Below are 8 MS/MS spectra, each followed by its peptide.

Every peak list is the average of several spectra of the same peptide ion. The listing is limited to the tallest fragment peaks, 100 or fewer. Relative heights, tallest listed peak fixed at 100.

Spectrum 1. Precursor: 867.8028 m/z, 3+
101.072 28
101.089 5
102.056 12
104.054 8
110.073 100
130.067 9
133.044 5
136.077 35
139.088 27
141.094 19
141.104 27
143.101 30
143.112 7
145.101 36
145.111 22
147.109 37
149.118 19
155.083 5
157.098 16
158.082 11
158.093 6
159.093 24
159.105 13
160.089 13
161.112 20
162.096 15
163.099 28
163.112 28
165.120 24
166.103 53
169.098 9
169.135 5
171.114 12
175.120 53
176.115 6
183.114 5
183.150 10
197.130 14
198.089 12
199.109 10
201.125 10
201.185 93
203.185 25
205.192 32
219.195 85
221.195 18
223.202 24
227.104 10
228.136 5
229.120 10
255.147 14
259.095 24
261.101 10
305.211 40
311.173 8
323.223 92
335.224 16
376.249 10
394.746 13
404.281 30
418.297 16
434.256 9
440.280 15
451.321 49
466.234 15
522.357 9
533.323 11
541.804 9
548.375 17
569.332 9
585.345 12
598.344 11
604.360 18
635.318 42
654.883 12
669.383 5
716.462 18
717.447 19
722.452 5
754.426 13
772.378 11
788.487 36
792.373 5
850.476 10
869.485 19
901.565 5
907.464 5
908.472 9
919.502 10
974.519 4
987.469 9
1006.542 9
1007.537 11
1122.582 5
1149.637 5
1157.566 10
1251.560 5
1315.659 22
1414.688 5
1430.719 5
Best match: [iTRAQ8plex]-VAELALGGTAVGTGLNTHPEYAR
Confidence in the match: 99%
Runners-up: none
Elemental formula: C107[13C]7H185N32[15N]O36
Source protein: Fumarate hydratase class II (fumC, P05042)
Residues: 222-244
Taxon: Escherichia coli
Peak labels:
175.120 → y1
635.318 → y5
772.378 → y6
987.469 → y8
1157.566 → y10
1315.659 → y12
1414.688 → y13
907.464 → y18++
404.281 → b1
604.360 → b3
717.447 → b4
788.487 → b5
901.565 → b6
158.093 → y1-NH3
228.136 → int LGG
102.056 → E immonium
110.073 → H immonium
136.077 → Y immonium
305.211 → cleaved tag

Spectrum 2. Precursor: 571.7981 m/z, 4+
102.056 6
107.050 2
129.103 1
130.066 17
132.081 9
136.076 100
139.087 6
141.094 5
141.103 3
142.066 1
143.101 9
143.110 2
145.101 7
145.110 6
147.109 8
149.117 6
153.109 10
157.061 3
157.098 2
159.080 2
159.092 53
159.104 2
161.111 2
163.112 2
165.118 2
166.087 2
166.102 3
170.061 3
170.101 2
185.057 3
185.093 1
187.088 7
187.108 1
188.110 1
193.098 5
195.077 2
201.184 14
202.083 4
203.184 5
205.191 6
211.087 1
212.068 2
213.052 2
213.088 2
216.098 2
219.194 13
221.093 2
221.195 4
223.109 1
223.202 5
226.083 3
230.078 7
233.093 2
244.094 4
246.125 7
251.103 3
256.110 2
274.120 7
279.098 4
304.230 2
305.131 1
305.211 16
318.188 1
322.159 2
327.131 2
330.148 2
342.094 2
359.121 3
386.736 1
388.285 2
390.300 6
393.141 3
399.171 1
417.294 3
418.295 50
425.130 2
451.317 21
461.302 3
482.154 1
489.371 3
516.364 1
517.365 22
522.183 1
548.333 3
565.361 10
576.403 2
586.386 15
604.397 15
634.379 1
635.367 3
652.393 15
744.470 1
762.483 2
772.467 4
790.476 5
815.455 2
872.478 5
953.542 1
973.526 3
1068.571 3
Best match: [iTRAQ8plex]-LVSWYDNETGYSNK[iTRAQ8plex]
Confidence in the match: 99%
Runners-up: none
Elemental formula: C89[13C]14H154N24[15N]2O32
Source protein: Glyceraldehyde-3-phosphate dehydrogenase A (gapA, P0A9B2)
Residues: 308-321
Taxon: Escherichia coli
Peak labels:
451.317 → y1
565.361 → y2
652.393 → y3
815.455 → y4
872.478 → y5
973.526 → y6
418.295 → b1
517.365 → b2
604.397 → b3
790.476 → b4
953.542 → b5
1068.571 → b6
548.333 → y2-NH3
634.379 → y3-H2O
635.367 → y3-NH3
318.188 → y3-NH3++
586.386 → b3-H2O
772.467 → b4-H2O
390.300 → a1
489.371 → a2
576.403 → a3
762.483 → a4
159.080 → int TG
187.108 → int VS
193.098 → int GY-CO
202.083 → int SN
216.098 → int NE-CO
221.093 → int GY
223.109 → int YS-CO
226.083 → int NE-H2O
230.078 → int DN
233.093 → int YS-H2O
244.094 → int NE
246.125 → int SW-CO
251.103 → int YS
256.110 → int SW-H2O
274.120 → int SW
279.098 → int YD
359.121 → int DNE
393.141 → int YDN
522.183 → int YDNE
102.056 → E immonium
136.076 → Y immonium
159.092 → W immonium
305.211 → cleaved tag

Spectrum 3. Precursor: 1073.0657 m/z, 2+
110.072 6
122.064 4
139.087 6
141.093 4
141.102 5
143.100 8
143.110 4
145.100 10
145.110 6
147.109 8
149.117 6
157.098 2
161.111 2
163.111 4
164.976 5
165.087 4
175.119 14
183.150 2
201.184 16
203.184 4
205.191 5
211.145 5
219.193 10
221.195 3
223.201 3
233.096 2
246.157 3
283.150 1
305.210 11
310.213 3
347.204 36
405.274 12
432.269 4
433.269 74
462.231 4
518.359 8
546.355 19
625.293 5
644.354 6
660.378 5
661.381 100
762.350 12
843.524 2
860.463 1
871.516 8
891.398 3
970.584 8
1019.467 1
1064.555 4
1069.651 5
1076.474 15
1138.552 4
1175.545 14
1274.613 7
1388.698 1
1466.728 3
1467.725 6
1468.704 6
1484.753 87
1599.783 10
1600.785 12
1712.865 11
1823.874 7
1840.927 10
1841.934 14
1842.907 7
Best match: [iTRAQ8plex]-QLDPLVVGQEHYDTAR
Confidence in the match: 99%
Runners-up: none
Elemental formula: C87[13C]7H149N26[15N]O30
Source protein: ATP synthase subunit beta (atpD, P0ABB4)
Residues: 344-359
Taxon: Escherichia coli
Peak labels:
175.119 → y1
246.157 → y2
347.204 → y3
462.231 → y4
625.293 → y5
762.350 → y6
891.398 → y7
1019.467 → y8
1076.474 → y9
1175.545 → y10
1274.613 → y11
1484.753 → y13
1599.783 → y14
1712.865 → y15
433.269 → b1
546.355 → b2
661.381 → b3
871.516 → b5
970.584 → b6
1069.651 → b7
1466.728 → y13-H2O
1467.725 → y13-NH3
644.354 → b3-NH3
405.274 → a1
518.359 → a2
843.524 → a5
1064.555 → parent-NH3++
157.098 → int VG
183.150 → int PL-CO
211.145 → int PL
310.213 → int PLV
110.072 → H immonium
305.210 → cleaved tag
1468.704 → y13-NH3 isotope
1600.785 → y14 isotope

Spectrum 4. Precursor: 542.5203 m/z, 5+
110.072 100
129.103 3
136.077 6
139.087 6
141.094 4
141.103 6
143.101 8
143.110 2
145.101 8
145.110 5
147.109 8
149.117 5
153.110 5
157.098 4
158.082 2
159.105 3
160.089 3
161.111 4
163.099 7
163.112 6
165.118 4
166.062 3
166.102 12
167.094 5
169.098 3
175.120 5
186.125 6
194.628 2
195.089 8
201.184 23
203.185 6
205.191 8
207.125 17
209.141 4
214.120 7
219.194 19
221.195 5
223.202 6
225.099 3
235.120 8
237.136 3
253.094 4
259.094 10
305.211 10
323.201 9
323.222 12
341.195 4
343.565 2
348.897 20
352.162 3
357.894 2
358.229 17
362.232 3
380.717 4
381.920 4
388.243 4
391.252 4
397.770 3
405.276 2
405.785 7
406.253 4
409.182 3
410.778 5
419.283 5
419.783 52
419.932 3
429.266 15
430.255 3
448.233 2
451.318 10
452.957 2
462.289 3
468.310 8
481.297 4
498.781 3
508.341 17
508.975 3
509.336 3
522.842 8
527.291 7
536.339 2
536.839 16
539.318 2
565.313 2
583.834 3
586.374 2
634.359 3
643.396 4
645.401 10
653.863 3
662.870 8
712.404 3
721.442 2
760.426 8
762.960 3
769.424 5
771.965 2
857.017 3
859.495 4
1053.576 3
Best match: [iTRAQ8plex]-TK[iTRAQ8plex]PHVNVGTIGHVDHGK[iTRAQ8plex]
Confidence in the match: 99%
Runners-up: none
Elemental formula: C99[13C]21H198N35[15N]3O32
Peak labels:
451.318 → y1
508.341 → y2
645.401 → y3
323.201 → y3++
760.426 → y4
380.717 → y4++
859.495 → y5
430.255 → y5++
498.781 → y6++
1053.576 → y7
527.291 → y7++
583.834 → y8++
634.359 → y9++
662.870 → y10++
712.404 → y11++
769.424 → y12++
419.783 → b2++
468.310 → b3++
536.839 → b4++
358.229 → b4+++
586.374 → b5++
391.252 → b5+++
643.396 → b6++
429.266 → b6+++
462.289 → b7+++
721.442 → b8++
481.297 → b8+++
771.965 → b9++
857.017 → b11++
653.863 → y10-H2O++
410.778 → b2-H2O++
762.960 → b9-H2O++
129.103 → int VG-CO
157.098 → int VG
167.094 → int GH-CO
186.125 → int VN-CO
195.089 → int GH
207.125 → int PH-CO
209.141 → int HV-CO
214.120 → int VN
225.099 → int DH-CO
235.120 → int PH
237.136 → int HV
253.094 → int DH
352.162 → int HVD
409.182 → int GHVD
448.233 → int PHVN
110.072 → H immonium
305.211 → cleaved tag
509.336 → y2 isotope

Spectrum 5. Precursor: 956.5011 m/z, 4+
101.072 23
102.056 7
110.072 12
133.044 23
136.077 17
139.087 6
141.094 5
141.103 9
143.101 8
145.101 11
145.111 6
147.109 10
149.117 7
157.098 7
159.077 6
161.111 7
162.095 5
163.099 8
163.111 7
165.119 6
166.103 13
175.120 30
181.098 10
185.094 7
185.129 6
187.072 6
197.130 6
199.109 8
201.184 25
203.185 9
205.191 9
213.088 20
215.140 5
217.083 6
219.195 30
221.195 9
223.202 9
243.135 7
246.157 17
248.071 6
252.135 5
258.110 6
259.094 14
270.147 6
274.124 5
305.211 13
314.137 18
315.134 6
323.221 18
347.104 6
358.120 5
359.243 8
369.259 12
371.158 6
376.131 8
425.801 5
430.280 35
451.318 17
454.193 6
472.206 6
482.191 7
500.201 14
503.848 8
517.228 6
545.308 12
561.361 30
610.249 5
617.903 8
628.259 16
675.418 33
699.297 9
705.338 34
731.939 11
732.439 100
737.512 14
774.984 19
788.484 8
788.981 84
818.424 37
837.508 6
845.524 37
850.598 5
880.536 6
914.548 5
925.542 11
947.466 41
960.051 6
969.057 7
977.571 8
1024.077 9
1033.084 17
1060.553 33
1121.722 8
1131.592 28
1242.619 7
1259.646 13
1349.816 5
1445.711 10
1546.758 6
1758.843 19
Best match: [iTRAQ8plex]-K[iTRAQ8plex]LGVDIDNLLC[Carbamidomethyl]SQPDTGEQALEIC[Carbamidomethyl]DALAR
Confidence in the match: 99%
Runners-up: none
Elemental formula: C148[13C]14H272N44[15N]2O55S2
Source protein: Protein RecA (recA, P0A7G6)
Residues: 107-135
Taxon: Escherichia coli
Peak labels:
175.120 → y1
246.157 → y2
359.243 → y3
430.280 → y4
545.308 → y5
705.338 → y6
818.424 → y7
947.466 → y8
1060.553 → y9
1131.592 → y10
1259.646 → y11
1445.711 → y13
1546.758 → y14
1758.843 → y16
737.512 → b1
369.259 → b1++
850.598 → b2
425.801 → b2++
503.848 → b4++
1121.722 → b5
561.361 → b5++
617.903 → b6++
1349.816 → b7
675.418 → b7++
732.439 → b8++
788.981 → b9++
845.524 → b10++
925.542 → b11++
969.057 → b12++
1033.084 → b13++
1242.619 → y11-NH3
960.051 → b12-H2O++
1024.077 → b13-H2O++
157.098 → int GV
159.077 → int TG
185.094 → int PD-CO
185.129 → int AL
187.072 → int GE
213.088 → int PD
215.140 → int LE-CO
217.083 → int DT
243.135 → int LE
248.071 → int C[Carbamidomethyl]S
258.110 → int EQ
274.124 → int LC[Carbamidomethyl]
314.137 → int PDT
315.134 → int GEQ
347.104 → int C[Carbamidomethyl]DA
358.120 → int C[Carbamidomethyl]SQ-H2O
371.158 → int PDTG
376.131 → int C[Carbamidomethyl]SQ
500.201 → int PDTGE
628.259 → int PDTGEQ
101.072 → Q immonium
102.056 → E immonium
133.044 → C(cam) immonium
305.211 → cleaved tag

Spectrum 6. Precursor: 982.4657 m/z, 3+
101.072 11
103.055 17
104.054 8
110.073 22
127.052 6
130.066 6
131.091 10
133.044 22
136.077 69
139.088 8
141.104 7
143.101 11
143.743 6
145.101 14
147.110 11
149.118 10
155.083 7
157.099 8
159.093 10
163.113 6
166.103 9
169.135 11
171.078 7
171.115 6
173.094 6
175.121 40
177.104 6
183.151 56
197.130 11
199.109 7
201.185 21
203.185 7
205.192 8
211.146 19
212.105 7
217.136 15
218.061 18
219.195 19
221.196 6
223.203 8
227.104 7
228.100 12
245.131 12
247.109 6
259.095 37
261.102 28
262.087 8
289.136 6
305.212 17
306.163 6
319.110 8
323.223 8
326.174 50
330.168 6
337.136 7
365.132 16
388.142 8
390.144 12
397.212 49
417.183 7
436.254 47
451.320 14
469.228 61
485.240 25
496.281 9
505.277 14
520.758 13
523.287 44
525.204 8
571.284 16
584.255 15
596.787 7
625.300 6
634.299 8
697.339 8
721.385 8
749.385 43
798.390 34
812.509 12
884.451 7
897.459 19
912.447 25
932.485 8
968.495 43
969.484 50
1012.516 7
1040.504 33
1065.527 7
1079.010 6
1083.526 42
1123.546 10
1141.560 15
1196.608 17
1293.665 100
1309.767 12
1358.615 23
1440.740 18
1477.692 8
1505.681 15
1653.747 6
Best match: [iTRAQ8plex]-MSPEYGATC[Carbamidomethyl]GFFPIDAVTLDYMR
Confidence in the match: 99%
Runners-up: none
Elemental formula: C125[13C]7H197N30[15N]O39S3
Source protein: Aconitate hydratase A (acnA, P25516)
Residues: 306-328
Taxon: Escherichia coli
Peak labels:
175.121 → y1
306.163 → y2
469.228 → y3
584.255 → y4
697.339 → y5
798.390 → y6
897.459 → y7
968.495 → y8
1083.526 → y9
1196.608 → y10
1293.665 → y11
1440.740 → y12
436.254 → b1
523.287 → b2
749.385 → b4
912.447 → b5
969.484 → b6
1040.504 → b7
1141.560 → b8
1358.615 → b10
1505.681 → b11
289.136 → y2-NH3
1065.527 → y9-H2O
505.277 → b2-H2O
1123.546 → b8-H2O
721.385 → a4
884.451 → a5
1012.516 → a7
1477.692 → a11
145.101 → int AT-CO
155.083 → int AT-H2O
171.115 → int AV
173.094 → int AT
183.151 → int PI-CO
199.109 → int PE-CO
211.146 → int PI
217.136 → int FP-CO
218.061 → int C[Carbamidomethyl]G
227.104 → int PE
245.131 → int FP
262.087 → int TC[Carbamidomethyl]
319.110 → int TC[Carbamidomethyl]G
326.174 → int PID
330.168 → int TLD
365.132 → int C[Carbamidomethyl]GF
390.144 → int GATC[Carbamidomethyl]
397.212 → int PIDA
496.281 → int PIDAV
104.054 → M immonium
133.044 → C(cam) immonium
136.077 → Y immonium
305.212 → cleaved tag

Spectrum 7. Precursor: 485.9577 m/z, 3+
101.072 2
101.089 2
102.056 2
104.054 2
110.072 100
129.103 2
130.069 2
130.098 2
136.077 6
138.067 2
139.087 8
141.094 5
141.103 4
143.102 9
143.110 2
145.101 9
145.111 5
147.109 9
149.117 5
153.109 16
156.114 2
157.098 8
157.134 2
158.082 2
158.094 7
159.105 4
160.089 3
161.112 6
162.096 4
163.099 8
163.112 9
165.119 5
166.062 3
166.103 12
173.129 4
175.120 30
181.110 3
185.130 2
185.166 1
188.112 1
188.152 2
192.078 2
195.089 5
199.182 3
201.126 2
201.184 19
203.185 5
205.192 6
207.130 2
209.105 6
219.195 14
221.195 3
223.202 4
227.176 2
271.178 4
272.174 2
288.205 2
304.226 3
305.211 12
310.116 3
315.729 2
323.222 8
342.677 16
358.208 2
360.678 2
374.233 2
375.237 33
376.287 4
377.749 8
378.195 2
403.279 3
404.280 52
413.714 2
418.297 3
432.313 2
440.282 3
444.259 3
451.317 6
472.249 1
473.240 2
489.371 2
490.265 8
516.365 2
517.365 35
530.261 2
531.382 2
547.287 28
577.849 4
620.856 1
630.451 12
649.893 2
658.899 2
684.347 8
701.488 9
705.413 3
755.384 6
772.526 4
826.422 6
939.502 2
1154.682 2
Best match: [iTRAQ8plex]-VIIAAHGN[Deamidated]SLR
Confidence in the match: 99%
Runners-up: none
Elemental formula: C57[13C]7H110N19[15N]O18
Source protein: 2,3-bisphosphoglycerate-dependent phosphoglycerate mutase (gpmA, P62707)
Residues: 179-189
Taxon: Escherichia coli
Peak labels:
175.120 → y1
288.205 → y2
375.237 → y3
490.265 → y4
547.287 → y5
684.347 → y6
342.677 → y6++
755.384 → y7
378.195 → y7++
826.422 → y8
413.714 → y8++
939.502 → y9
404.280 → b1
517.365 → b2
630.451 → b3
701.488 → b4
772.526 → b5
158.094 → y1-NH3
271.178 → y2-NH3
358.208 → y3-NH3
472.249 → y4-H2O
473.240 → y4-NH3
530.261 → y5-NH3
376.287 → a1
489.371 → a2
157.134 → int IA-CO
173.129 → int SL-CO
181.110 → int AH-CO
185.130 → int IA
195.089 → int HG
199.182 → int II-CO
201.126 → int SL
209.105 → int AH
227.176 → int II
310.116 → int HGN[Deamidated]
110.072 → H immonium
305.211 → cleaved tag

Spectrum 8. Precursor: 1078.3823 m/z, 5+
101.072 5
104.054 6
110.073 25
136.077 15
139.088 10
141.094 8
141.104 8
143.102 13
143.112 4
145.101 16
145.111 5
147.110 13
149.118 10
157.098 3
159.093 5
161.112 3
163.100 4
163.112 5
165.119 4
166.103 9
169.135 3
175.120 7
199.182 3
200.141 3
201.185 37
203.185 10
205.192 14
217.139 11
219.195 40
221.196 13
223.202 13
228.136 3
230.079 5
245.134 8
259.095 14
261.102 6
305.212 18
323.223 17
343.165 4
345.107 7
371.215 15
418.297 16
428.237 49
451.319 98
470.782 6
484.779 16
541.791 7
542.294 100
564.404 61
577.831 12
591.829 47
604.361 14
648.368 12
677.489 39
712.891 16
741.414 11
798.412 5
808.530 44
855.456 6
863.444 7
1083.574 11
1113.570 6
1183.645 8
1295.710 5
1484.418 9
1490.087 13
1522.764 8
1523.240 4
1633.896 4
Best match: [iTRAQ8plex]-LGEHNIDVLEGNEQFINAAK[iTRAQ8plex]IITHPNFNGNTLDNDIMLIK[iTRAQ8plex]
Confidence in the match: 90%
Runners-up: none
Elemental formula: C218[13C]21H384N63[15N]3O72S
Peak labels:
451.319 → y1
564.404 → y2
677.489 → y3
808.530 → y4
418.297 → b1
604.361 → b3
741.414 → b4
371.215 → b4++
855.456 → b5
428.237 → b5++
484.779 → b6++
1083.574 → b7
542.294 → b7++
591.829 → b8++
648.368 → b9++
712.891 → b10++
798.412 → b12++
1633.896 → y12-NH3
200.141 → int NI-CO
217.139 → int IM-CO
228.136 → int NI
230.079 → int DN
245.134 → int IM
343.165 → int NID
345.107 → int DND
101.072 → Q immonium
104.054 → M immonium
110.073 → H immonium
305.212 → cleaved tag

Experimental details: The analysed material came from Escherichia coli. Fragmented by HCD.